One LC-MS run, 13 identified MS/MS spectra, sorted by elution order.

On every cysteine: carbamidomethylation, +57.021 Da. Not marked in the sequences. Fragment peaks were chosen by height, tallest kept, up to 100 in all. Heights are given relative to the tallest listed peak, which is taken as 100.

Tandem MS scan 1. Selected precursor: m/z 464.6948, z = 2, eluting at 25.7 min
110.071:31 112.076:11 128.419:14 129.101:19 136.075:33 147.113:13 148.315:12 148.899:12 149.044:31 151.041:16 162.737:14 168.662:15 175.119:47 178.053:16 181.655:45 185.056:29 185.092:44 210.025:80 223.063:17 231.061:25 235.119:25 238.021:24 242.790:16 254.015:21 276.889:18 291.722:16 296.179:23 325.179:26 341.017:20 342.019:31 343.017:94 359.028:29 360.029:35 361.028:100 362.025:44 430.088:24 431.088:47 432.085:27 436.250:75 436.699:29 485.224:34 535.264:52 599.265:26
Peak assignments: 175.12 = y1, 485.22 = y3, 599.27 = y4, 231.06 = b2, 535.26 = y4-64, 136.08 = immonium Y
Putative IDs: {"DDVNYM[+15.9949]R": 0.90}

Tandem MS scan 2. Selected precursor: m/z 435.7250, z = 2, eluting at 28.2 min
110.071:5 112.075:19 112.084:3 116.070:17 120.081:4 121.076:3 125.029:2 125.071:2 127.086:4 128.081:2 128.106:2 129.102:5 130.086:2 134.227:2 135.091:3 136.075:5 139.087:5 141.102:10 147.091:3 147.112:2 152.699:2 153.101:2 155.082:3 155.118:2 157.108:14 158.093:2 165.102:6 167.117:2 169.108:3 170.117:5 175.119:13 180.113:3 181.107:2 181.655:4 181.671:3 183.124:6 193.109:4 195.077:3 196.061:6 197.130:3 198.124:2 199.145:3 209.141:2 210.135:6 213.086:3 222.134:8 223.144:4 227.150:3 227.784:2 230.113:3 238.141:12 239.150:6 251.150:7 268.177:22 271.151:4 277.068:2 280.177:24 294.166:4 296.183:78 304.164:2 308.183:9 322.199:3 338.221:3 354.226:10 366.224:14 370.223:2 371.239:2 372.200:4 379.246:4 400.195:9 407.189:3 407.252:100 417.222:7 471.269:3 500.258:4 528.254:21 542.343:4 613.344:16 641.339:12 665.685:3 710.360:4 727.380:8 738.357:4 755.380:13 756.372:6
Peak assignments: 116.07 = y1, 230.11 = y2, 271.15 = b2, 400.20 = b3, 528.25 = b4, 641.34 = b5, 755.38 = b6, 213.09 = y2-17, 738.36 = b6-17, 372.20 = a3, 500.26 = a4, 613.34 = a5, 727.38 = a6
Putative IDs: {"RNEQLNP": 0.90}

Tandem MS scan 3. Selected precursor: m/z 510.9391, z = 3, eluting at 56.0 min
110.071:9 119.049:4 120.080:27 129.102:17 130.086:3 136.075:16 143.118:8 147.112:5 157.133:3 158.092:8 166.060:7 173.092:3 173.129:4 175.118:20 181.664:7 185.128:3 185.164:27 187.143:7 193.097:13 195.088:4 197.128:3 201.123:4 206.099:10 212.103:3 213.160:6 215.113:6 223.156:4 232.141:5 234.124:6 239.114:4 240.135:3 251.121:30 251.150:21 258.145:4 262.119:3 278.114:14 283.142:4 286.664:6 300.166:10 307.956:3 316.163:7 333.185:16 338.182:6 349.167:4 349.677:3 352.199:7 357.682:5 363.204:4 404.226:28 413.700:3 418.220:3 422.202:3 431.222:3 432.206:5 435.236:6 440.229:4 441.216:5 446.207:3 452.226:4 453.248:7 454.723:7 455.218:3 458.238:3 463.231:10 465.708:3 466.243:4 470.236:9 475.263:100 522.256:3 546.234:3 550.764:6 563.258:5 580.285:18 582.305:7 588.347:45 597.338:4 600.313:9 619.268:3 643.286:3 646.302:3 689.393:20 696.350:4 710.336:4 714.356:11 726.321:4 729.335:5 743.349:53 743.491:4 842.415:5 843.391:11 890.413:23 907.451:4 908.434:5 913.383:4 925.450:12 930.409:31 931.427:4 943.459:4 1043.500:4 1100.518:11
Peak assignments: 175.12 = y1, 232.14 = y2, 333.19 = y3, 404.23 = y4, 475.26 = y5, 588.35 = y6, 689.39 = y7, 251.15 = b2, 352.20 = b3, 453.25 = b4, 600.31 = b5, 714.36 = b6, 357.68 = b6^2+, 842.42 = b7, 943.46 = b8, 158.09 = y1-17, 215.11 = y2-17, 316.16 = y3-17, 458.24 = y5-17, 435.24 = b4-18, 582.31 = b5-18, 696.35 = b6-18, 349.17 = b6-17^2+, 925.45 = b8-18, 463.23 = b8-18^2+, 223.16 = a2, 157.13 = internal IA-28, 173.09 = internal AT, 185.13 = internal IA, 234.12 = internal FN-28, 239.11 = internal HT, 262.12 = internal FN, 110.07 = immonium H, 120.08 = immonium F
Putative IDs: {"IHTTFNQTIAATGR": 0.99}
Another precursor seems to contribute: LVGYGISNMQHGEK (3+, m/z 511.59): 147.11 = y1, 213.16 = b2, 470.24 = y4, 729.34 = y6, 930.41 = y8, 1043.50 = y9, 1100.52 = y10

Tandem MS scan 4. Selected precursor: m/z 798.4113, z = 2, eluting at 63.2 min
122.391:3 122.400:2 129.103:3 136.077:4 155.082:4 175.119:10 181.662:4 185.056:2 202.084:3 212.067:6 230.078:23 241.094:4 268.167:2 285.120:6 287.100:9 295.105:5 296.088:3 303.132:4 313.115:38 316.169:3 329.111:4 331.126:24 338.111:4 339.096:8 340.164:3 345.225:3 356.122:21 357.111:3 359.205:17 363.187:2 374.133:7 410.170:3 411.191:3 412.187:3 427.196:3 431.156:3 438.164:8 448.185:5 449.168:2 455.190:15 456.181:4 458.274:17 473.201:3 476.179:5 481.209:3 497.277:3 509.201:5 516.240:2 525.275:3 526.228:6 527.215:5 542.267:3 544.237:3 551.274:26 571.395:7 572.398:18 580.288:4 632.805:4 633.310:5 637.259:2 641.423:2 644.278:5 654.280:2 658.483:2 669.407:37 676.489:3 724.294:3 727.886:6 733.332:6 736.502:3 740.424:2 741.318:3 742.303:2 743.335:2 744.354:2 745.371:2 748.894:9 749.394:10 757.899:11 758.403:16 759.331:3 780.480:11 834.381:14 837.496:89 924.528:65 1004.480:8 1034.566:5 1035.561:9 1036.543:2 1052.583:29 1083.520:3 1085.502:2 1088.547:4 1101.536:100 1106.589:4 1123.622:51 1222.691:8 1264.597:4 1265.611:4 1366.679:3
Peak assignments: 175.12 = y1, 345.23 = y3, 669.41 = y7, 837.50 = y9, 924.53 = y10, 1052.58 = y11, 1123.62 = y12, 1222.69 = y13, 230.08 = b2, 287.10 = b3, 374.13 = b4, 473.20 = b5, 544.24 = b6, 759.33 = b8, 1034.57 = y11-18, 1035.56 = y11-17, 1106.59 = y12-17, 212.07 = b2-18, 356.12 = b4-18, 455.19 = b5-18, 526.23 = b6-18, 527.22 = b6-17, 654.28 = b7-18, 741.32 = b8-18, 742.30 = b8-17, 202.08 = a2, 516.24 = a6, 155.08 = internal PG
Putative IDs: {"DNGSVAQSPAPGGLGIR": 0.99}
Another precursor seems to contribute: DNTYPGLTCDVPSR (2+, m/z 797.86): 331.13 = b3, 359.21 = y3, 458.27 = y4, 733.33 = y6, 834.38 = y7, 1004.48 = y9, 1101.54 = y10, 1264.60 = y11

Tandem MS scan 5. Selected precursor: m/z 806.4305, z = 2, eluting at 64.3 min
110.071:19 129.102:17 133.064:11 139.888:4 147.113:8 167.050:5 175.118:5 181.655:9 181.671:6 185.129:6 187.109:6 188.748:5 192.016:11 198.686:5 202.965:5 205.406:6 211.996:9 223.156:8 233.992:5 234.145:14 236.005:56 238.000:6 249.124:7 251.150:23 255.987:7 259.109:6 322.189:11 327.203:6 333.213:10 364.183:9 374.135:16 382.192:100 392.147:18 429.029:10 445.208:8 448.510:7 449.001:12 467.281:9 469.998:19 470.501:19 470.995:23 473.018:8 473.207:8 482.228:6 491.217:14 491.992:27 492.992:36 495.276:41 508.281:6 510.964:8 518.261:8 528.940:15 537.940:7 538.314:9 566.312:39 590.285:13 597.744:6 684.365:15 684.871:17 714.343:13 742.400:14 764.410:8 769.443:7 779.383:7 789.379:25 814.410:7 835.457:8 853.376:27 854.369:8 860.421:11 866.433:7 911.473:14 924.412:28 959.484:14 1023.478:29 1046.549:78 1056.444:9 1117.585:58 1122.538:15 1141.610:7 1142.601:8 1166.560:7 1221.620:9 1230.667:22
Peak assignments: 147.11 = y1, 234.15 = y2, 333.21 = y3, 835.46 = y8, 1046.55 = y10, 1117.59 = y11, 1230.67 = y12, 684.37 = y13^2+, 382.19 = b3, 495.28 = b4, 566.31 = b5, 1166.56 = b11, 129.10 = y1-18, 364.18 = b3-18, 467.28 = a4, 538.31 = a5, 322.19 = internal HLA, 327.20 = internal NIV, 110.07 = immonium H, 684.87 = y13^2+ isotope
Putative IDs: {"MLHLAPNTSSNIVSK": 0.99}

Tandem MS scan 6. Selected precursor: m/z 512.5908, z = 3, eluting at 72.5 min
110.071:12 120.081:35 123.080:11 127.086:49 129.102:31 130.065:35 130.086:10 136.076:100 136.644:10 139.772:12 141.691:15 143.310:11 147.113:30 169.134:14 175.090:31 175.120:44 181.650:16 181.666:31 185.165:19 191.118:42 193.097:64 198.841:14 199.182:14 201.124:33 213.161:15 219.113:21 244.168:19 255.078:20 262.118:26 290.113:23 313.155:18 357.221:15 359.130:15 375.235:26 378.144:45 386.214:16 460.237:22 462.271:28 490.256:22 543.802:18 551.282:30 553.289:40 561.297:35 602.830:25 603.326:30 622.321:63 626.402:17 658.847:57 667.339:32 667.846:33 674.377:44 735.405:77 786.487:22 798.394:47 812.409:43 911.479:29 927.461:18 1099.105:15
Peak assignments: 175.12 = y1, 375.24 = y3, 490.26 = y4, 561.30 = y5, 674.38 = y6, 553.29 = y10^2+, 602.83 = y11^2+, 667.34 = y12^2+, 357.22 = y3-18, 175.09 = a2, 603.33 = y11^2+ isotope, 667.85 = y12^2+ isotope
Putative IDs: {"AMEVGMDKLADTVR": 0.99}

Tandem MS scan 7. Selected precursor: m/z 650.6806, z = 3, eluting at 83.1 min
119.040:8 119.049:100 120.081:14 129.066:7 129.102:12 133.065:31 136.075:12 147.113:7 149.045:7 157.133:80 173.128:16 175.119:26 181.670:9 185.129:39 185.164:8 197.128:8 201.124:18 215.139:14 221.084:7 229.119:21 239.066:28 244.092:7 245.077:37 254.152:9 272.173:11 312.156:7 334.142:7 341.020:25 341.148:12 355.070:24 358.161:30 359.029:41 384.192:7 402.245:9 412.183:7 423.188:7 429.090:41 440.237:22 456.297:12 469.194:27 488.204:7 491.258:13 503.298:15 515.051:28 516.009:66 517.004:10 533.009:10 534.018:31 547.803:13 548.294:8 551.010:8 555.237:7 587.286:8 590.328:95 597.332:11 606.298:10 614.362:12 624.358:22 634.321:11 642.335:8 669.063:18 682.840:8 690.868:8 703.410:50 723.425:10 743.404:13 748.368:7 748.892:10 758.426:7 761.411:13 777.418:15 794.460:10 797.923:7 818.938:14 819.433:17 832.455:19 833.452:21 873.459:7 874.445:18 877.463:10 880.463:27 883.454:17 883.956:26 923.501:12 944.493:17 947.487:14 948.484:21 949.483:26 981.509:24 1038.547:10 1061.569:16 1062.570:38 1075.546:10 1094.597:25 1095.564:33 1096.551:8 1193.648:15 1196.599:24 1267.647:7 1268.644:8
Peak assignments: 175.12 = y1, 456.30 = y4, 614.36 = y6, 743.40 = y7, 880.46 = y8, 981.51 = y9, 491.26 = y9^2+, 1094.60 = y10, 547.80 = y10^2+, 1193.65 = y11, 597.33 = y11^2+, 761.41 = y14^2+, 818.94 = y15^2+, 883.45 = y16^2+, 185.13 = b2, 874.45 = y16-18^2+, 157.13 = a2, 819.43 = y15^2+ isotope, 883.96 = y16^2+ isotope
Putative IDs: {"ALEDNTLVLTHESAPLAR": 0.99}
Another precursor seems to contribute: ALATVDLATGDEAVAIHQR (3+, m/z 651.01): 440.24 = y3, 624.36 = y5, 723.43 = y6, 794.46 = y7, 923.50 = y8, 1196.60 = y11

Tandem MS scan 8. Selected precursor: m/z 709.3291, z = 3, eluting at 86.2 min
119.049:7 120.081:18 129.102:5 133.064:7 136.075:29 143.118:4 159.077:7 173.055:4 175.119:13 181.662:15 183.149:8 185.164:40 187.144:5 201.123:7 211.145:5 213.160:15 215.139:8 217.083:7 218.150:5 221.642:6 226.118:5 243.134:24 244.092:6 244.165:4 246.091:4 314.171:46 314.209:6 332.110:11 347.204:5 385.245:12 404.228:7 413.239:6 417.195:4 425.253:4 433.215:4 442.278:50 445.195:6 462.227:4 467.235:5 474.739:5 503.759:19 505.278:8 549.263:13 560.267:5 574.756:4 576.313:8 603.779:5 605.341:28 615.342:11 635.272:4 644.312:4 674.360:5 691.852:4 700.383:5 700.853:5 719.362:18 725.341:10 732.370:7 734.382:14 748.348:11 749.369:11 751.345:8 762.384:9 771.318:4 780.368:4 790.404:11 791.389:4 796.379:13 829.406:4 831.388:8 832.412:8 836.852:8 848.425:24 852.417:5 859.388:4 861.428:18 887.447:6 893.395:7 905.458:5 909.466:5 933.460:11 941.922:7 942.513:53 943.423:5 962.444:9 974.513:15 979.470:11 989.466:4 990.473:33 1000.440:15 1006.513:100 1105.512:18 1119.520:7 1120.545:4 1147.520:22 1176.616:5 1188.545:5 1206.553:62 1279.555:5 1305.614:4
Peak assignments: 175.12 = y1, 442.28 = y4, 221.64 = y4^2+, 605.34 = y5, 734.38 = y6, 848.43 = y7, 979.47 = y8, 780.37 = b8, 943.42 = b9, 1000.44 = b10, 1147.52 = b11, 425.25 = y4-17, 831.39 = y7-17, 962.44 = y8-17, 159.08 = a2, 1119.52 = a11, 120.08 = immonium F, 136.08 = immonium Y
Putative IDs: {"DATQIHGGYGFMNEYPVAR": 0.99}
Another precursor seems to contribute: IEAVPIAGFAQM[+15.9949]R (2+, m/z 709.88): 243.13 = b2, 314.17 = b3, 413.24 = b4, 725.34 = y6, 796.38 = y7, 909.47 = y8, 1006.51 = y9, 1176.62 = y11

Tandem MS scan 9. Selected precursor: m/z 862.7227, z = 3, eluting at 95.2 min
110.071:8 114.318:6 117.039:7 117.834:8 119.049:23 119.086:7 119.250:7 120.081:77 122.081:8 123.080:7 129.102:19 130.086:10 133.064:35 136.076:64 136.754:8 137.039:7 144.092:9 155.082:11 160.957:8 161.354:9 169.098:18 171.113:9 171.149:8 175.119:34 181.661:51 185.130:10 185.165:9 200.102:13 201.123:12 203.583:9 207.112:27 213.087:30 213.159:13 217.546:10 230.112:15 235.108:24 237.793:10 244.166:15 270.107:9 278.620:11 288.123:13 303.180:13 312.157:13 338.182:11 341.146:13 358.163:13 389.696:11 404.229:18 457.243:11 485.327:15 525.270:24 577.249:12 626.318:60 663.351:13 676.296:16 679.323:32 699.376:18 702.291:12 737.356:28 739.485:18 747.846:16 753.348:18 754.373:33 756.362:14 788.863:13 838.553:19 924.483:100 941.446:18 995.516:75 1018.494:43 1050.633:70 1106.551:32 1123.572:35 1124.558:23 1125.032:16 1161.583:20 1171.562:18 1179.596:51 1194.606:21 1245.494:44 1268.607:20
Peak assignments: 525.27 = y5, 626.32 = y6, 754.37 = y7, 924.48 = y9, 995.52 = y10, 1123.57 = y11, 1194.61 = y12, 235.11 = b2, 1245.49 = b12, 129.10 = y1-18, 130.09 = y1-17, 737.36 = y7-17, 1106.55 = y11-17, 207.11 = a2, 120.08 = immonium F, 136.08 = immonium Y
Putative IDs: {"AYYGGDNANGFDFAQAGLQTGSSFK": 0.90}

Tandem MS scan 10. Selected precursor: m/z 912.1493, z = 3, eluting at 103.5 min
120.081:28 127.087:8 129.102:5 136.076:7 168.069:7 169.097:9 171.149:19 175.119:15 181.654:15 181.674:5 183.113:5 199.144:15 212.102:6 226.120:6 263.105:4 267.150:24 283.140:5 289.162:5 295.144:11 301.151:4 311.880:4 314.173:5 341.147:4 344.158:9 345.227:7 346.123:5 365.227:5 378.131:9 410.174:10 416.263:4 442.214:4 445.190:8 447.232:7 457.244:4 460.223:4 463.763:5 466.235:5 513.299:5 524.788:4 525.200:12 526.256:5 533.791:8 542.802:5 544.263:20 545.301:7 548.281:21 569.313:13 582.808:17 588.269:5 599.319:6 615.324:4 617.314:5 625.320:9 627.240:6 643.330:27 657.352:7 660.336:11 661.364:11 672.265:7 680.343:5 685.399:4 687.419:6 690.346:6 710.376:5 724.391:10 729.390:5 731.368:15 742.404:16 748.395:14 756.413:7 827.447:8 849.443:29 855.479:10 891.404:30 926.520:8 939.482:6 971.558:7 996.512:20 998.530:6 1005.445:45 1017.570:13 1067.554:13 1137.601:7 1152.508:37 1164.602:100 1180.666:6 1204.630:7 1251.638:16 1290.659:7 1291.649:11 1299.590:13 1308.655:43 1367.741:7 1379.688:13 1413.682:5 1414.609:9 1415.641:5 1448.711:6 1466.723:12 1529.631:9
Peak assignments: 175.12 = y1, 289.16 = y2, 447.23 = y4, 548.28 = y5, 661.36 = y6, 748.40 = y7, 849.44 = y8, 996.51 = y9, 1067.55 = y10, 1164.60 = y11, 582.81 = y11^2+, 1251.64 = y12, 1308.66 = y13, 1379.69 = y14, 690.35 = y14^2+, 1466.72 = y15, 199.14 = b2, 544.26 = b5, 643.33 = b6, 742.40 = b7, 855.48 = b8, 926.52 = b9, 731.37 = y7-17, 617.31 = y12-18^2+, 1448.71 = y15-18, 526.26 = b5-18, 625.32 = b6-18, 724.39 = b7-18, 171.15 = a2, 169.10 = internal PA, 301.15 = internal AGTA, 314.17 = internal DVV, 346.12 = internal TED, 120.08 = immonium F
Putative IDs: {"VVTEDVVIAGTALSAGSPAFTSITSANR": 0.99}
Another precursor seems to contribute: FFDDFFNCADEAGIR (2+, m/z 912.39): 295.14 = b2, 345.23 = y3, 410.17 = b3, 416.26 = y4, 525.20 = b4, 545.30 = y5, 660.34 = y6, 672.27 = b5, 891.40 = y8, 1005.45 = y9, 1152.51 = y10, 1414.61 = y12, 1529.63 = y13

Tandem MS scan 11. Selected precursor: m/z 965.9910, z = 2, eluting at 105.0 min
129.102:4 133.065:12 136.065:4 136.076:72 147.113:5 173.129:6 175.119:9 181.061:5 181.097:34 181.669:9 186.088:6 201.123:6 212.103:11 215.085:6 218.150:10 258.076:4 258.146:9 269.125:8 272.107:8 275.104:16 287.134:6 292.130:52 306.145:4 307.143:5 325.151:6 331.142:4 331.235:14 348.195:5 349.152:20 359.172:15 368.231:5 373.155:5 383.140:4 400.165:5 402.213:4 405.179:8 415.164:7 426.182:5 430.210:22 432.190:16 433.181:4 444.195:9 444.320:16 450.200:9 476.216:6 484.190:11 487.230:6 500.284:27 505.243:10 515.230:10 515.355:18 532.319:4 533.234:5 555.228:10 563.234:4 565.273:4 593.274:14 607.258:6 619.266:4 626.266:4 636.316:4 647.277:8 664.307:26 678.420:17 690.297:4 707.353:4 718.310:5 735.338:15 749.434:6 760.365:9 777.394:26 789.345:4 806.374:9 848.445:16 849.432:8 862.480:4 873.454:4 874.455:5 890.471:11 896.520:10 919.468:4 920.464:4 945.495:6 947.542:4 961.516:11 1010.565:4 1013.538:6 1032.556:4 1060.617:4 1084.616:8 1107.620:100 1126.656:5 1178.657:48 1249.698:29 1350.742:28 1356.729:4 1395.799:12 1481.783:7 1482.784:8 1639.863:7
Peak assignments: 147.11 = y1, 218.15 = y2, 331.24 = y3, 444.32 = y4, 515.36 = y5, 678.42 = y6, 896.52 = y8, 1010.57 = y9, 1107.62 = y10, 1178.66 = y11, 1249.70 = y12, 1350.74 = y13, 1481.78 = y14, 1639.86 = y16, 292.13 = b2, 349.15 = b3, 450.20 = b4, 129.10 = y1-18, 201.12 = y2-17, 275.10 = b2-17, 331.14 = b3-18, 432.19 = b4-18, 563.23 = b5-18, 186.09 = internal QG, 212.10 = internal PN, 269.13 = internal QGT-18, 287.13 = internal QGT, 306.15 = internal AYA, 348.20 = internal YAL, 359.17 = internal PNF, 405.18 = internal TMTA, 430.21 = internal APNF, 593.27 = internal PNFAY, 664.31 = internal PNFAYA, 136.08 = immonium Y, 1482.78 = y14 isotope
Putative IDs: {"YQGTMTAAPNFAYALLAK": 0.99}

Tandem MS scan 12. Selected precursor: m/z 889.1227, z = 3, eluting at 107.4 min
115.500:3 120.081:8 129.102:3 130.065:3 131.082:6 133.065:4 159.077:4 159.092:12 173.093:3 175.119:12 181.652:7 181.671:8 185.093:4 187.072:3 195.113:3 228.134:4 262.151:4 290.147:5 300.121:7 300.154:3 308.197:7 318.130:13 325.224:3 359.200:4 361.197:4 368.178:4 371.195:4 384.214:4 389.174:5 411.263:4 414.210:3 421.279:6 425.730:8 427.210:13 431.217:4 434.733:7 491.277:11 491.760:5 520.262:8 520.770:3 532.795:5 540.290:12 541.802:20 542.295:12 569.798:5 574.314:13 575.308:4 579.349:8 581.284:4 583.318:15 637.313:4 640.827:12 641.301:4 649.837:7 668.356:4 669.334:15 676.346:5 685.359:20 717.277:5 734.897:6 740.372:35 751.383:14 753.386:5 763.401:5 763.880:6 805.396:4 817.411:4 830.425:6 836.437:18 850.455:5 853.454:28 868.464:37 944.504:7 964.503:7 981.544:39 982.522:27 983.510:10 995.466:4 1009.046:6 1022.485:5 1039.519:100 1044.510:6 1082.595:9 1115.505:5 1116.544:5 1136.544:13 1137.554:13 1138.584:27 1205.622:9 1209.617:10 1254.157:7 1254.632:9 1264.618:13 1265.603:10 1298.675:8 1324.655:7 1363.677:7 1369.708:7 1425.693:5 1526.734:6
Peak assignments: 175.12 = y1, 290.15 = y2, 427.21 = y3, 540.29 = y4, 669.33 = y5, 740.37 = y6, 853.45 = y7, 491.76 = y8^2+, 1039.52 = y9, 520.26 = y9^2+, 1138.58 = y10, 569.80 = y10^2+, 1209.62 = y11, 1324.66 = y12, 1425.69 = y13, 1526.73 = y14, 763.88 = y14^2+, 1205.62 = y22^2+, 1254.16 = y23^2+, 159.08 = b2, 579.35 = b6, 836.44 = y7-17, 964.50 = y8-18, 1022.49 = y9-17, 131.08 = a2, 228.13 = a3, 300.12 = internal TTD-18, 300.15 = internal GEL, 308.20 = internal PPL, 318.13 = internal TTD, 371.20 = internal GELA, 411.26 = internal PLLS, 421.28 = internal PPLL, 431.22 = internal ITTD
Putative IDs: {"SAPPLLSCTVITTDAVGELAEIHDR": 0.99}

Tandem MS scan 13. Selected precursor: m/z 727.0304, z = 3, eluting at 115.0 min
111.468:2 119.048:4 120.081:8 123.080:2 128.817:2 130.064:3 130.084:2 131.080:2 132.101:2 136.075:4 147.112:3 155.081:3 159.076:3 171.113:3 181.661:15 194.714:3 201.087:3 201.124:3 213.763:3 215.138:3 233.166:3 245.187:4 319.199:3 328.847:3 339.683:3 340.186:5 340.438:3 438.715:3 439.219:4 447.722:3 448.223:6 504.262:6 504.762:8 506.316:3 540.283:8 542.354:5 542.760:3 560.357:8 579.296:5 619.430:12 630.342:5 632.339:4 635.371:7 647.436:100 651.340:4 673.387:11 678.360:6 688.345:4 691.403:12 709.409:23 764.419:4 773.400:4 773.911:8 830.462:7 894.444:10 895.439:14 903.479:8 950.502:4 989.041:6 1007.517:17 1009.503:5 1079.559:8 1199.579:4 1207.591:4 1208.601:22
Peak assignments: 147.11 = y1, 319.20 = y3, 651.34 = y6, 764.42 = y7, 950.50 = y9, 1007.52 = y10, 504.26 = y10^2+, 159.08 = b2, 130.08 = y1-17, 201.12 = y2-17, 895.44 = y18-17^2+, 131.08 = a2, 120.08 = immonium F
Putative IDs: {"SAVDIAQAMDAVGGELNAFTAK": 0.90}

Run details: Source species: Mycobacterium tuberculosis H37Rv. Protease: trypsin. The instrument in this experiment was Orbitrap Eclipse.